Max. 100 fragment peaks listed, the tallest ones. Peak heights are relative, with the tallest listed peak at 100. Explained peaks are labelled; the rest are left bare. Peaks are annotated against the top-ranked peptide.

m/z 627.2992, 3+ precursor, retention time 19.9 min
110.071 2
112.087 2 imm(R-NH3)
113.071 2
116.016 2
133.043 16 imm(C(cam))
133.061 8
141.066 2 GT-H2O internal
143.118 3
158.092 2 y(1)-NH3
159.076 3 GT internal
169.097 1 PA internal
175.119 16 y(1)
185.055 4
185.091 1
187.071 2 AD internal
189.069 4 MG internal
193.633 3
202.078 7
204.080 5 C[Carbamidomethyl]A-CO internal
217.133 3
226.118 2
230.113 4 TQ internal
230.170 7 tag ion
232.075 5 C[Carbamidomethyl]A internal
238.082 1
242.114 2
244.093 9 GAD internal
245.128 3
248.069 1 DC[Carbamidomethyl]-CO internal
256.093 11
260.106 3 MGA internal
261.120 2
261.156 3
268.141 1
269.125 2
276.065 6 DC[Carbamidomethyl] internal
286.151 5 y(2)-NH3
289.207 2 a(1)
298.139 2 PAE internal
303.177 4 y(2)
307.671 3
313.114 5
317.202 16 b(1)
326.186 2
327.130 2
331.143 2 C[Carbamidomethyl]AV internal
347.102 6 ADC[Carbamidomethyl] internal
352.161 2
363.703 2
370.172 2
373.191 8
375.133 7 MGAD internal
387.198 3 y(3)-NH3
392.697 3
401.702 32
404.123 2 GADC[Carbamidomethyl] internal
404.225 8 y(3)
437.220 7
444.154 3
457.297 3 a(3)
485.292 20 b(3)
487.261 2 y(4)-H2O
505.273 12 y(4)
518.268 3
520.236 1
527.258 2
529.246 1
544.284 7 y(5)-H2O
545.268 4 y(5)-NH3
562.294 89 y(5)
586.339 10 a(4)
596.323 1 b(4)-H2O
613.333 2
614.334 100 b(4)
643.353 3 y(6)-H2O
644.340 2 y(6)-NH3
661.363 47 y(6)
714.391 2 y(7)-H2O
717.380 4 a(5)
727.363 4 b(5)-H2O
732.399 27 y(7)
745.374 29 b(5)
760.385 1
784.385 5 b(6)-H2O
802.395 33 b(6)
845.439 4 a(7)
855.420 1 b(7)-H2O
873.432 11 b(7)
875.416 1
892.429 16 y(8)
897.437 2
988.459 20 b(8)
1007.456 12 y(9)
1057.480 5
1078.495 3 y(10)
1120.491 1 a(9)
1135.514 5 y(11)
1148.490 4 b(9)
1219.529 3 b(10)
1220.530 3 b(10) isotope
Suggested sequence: [TMT6plex]-SPAEMGADC[Carbamidomethyl]AVGTTQR (0.99)
Mods: a TMT 6/10/11-plex tag on the N-terminus and carbamidomethylation on C9
Backbone bonds with an ion: 14 of 15
Stretches of unproven order: P2-A3

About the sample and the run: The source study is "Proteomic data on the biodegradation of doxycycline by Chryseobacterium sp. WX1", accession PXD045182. Sample: Chryseobacterium sp. P567. Sample conditions: strain: WX1; material: cells; time: 24 h; medium: doxycycline degradation medium. Protease used: trypsin. The fragmentation method was HCD, and the measurements were made on Orbitrap Exploris 480.